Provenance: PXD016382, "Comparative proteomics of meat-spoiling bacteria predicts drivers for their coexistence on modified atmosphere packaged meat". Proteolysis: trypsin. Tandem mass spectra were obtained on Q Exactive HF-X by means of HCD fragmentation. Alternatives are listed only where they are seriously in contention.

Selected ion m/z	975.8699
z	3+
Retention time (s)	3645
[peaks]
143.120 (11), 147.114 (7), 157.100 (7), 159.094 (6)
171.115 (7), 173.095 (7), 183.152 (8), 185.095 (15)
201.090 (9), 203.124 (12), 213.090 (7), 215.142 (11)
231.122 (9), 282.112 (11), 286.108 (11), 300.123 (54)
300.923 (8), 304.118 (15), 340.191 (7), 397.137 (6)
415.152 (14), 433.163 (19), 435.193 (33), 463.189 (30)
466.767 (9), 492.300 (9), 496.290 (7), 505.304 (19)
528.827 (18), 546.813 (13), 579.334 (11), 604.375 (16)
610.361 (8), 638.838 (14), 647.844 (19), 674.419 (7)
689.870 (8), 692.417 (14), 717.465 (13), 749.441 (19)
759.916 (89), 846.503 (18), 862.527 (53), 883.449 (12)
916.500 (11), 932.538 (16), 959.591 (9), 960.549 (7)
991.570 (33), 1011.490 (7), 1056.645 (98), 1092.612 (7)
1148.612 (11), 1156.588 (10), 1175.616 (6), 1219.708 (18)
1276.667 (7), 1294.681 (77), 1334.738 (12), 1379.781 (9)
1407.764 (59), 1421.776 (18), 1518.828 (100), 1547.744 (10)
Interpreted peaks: y1 147.114 | y5 505.304 | y6 604.375 | y7 717.465 | y8 846.503 | y9 959.591 | y10 1056.645 | y10^2 528.827 | y11 1219.708 | y11^2 610.361 | y12 1334.738 | y13 1421.776 | y14 1518.828 | y14^2 759.916 | b2 171.115 | b5 492.300 | b6 579.334 | b7 692.417 | b8 749.441 | b9 862.527 | b10 991.570 | b10^2 496.290 | b11 1092.612 | b11^2 546.813 | b13 1294.681 | b13^2 647.844 | b14 1407.764 | b13-H2O 1276.667 | b13-H2O^2 638.838 | a2 143.120 | internal-PS-CO 157.100 | internal-PS 185.095 | internal-PSD-H2O 282.112 | internal-TSD-H2O 286.108 | internal-PSD 300.123 | internal-TSD 304.118 | internal-PIE 340.191 | internal-ETSD 433.163 | internal-PSDY 463.189
Best match: GLIAHSLGIETSDIPSDYPIEIVSTGLK
Probability: 99%
Modifications: none | Molecular formula: C131H213N31O44 | Precursor mass error: +16.9 ppm | Share of listed intensity explained: 79% | From protein: PhzF family phenazine biosynthesis protein (RAK27_14835, A0AAW9KA16) | Protein positions: 131-158 | Stretches of unproven order: G1-L2, I3-H5, S12-D13, S24-L27